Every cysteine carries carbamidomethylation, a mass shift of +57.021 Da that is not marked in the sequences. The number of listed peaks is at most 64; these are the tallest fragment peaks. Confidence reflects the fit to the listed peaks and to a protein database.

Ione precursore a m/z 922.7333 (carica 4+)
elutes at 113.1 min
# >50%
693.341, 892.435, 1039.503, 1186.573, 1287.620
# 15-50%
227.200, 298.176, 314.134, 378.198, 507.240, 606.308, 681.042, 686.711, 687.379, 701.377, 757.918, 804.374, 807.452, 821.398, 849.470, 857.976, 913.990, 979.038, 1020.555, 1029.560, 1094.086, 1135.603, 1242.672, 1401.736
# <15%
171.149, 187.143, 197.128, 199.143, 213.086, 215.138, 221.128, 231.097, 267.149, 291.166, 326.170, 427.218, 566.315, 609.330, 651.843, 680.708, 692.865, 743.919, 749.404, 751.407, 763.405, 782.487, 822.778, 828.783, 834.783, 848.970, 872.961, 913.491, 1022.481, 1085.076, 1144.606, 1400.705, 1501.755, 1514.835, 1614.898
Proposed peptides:
1. VVAERKVNYENVIVTEITETLTFFAQSVESGSK	99%
Mods: none
Chemical formula: C164H263N41O55
Calculated monoisotopic mass: 3686.9043 Da
Precursor error: -0.1 ppm
Bonds covered: 21 of 32
From protein: Staphylococcal nuclease domain-containing protein 1 (Tudor-SN, Q9W0S7)
Order not shown by the fragments: A3-V7, N8-N11, E16-I17, G31-K33
Peak labels: y3 at 291.17; y4 at 378.20; y5 at 507.24; y6 at 606.31; y7 at 693.34; y8 at 821.40; y9 at 892.44; y10 at 1039.50; y11 at 1186.57; y12 at 1287.62; y13 at 1400.71; y14 at 1501.76; b2 at 199.14; b7 at 782.49; b11++ at 651.84; b12 at 1401.74; b12++ at 701.38; b13 at 1514.84; b13++ at 757.92; b14++ at 807.45; b15++ at 857.98; b17++ at 979.04; b18++ at 1029.56; b18+++ at 686.71; b19++ at 1094.09; b20++ at 1144.61; b20+++ at 763.41; b22+++ at 834.78; y8-NH3 at 804.37; y10-NH3 at 1022.48; b12-NH3++ at 692.87; b13-NH3++ at 749.40; b15-H2O++ at 848.97; b15-NH3++ at 849.47; b16-H2O++ at 913.49; b16-NH3++ at 913.99; b18-H2O++ at 1020.56; b19-H2O++ at 1085.08; b20-H2O++ at 1135.60; b22-H2O++ at 1242.67; a2 at 171.15; internal IT-CO at 187.14; internal IT-H2O at 197.13; internal TE-H2O at 213.09; internal IT at 215.14; internal TE at 231.10

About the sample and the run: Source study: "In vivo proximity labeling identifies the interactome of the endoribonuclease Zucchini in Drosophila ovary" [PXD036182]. The sample material stems from Drosophila melanogaster. Conditions of this sample: material: ovary; extract: streptavidin-enriched biotinylated peptides. For digestion, trypsin was used. How were the spectra acquired? On Orbitrap Eclipse, using HCD.